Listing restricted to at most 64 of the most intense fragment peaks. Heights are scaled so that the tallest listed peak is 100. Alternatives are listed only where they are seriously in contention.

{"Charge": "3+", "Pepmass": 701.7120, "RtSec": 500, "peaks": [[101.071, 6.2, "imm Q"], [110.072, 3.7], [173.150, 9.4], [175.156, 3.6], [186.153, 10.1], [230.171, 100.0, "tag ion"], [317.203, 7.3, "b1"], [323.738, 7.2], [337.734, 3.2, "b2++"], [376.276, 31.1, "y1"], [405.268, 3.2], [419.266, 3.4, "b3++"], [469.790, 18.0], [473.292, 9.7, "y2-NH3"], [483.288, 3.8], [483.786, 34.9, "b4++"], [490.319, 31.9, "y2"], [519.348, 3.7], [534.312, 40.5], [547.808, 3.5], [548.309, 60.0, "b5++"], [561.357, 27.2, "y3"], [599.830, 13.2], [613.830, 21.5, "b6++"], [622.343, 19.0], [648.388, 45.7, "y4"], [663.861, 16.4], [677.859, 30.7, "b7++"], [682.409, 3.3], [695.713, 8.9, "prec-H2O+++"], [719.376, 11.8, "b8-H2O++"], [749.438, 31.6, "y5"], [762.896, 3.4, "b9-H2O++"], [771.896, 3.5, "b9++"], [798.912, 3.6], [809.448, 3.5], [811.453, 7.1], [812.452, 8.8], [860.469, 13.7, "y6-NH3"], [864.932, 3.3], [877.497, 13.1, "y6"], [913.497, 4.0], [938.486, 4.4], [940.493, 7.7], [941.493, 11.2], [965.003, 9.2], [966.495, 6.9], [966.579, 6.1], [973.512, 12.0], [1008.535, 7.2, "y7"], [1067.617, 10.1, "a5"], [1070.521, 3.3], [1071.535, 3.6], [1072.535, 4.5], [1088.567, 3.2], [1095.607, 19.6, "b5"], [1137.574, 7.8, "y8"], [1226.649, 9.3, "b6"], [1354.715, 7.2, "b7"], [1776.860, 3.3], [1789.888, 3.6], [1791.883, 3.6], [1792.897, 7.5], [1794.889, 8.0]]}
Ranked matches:
#1 (tmt)-SK(tmt)YEEMQTSANK(tmt) (99%)
PTMs: a TMT 6/10/11-plex tag on the N-terminus, a TMT 6/10/11-plex tag on K2 and a TMT 6/10/11-plex tag on K12
Calculated mass: 2102.1286 Da
Share of listed intensity explained: 66%
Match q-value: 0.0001
Organism: Danio rerio
Order taken from the database: none

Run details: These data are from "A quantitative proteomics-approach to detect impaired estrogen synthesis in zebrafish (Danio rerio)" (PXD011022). The sample analysed here came from Danio rerio. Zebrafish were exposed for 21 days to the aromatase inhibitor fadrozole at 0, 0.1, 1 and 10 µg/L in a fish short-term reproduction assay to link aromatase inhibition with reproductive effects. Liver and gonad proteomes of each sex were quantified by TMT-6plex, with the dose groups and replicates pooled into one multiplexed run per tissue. Sample details: material: liver; time: 21 days exposure. Digestion enzyme: trypsin. Run on Q Exactive.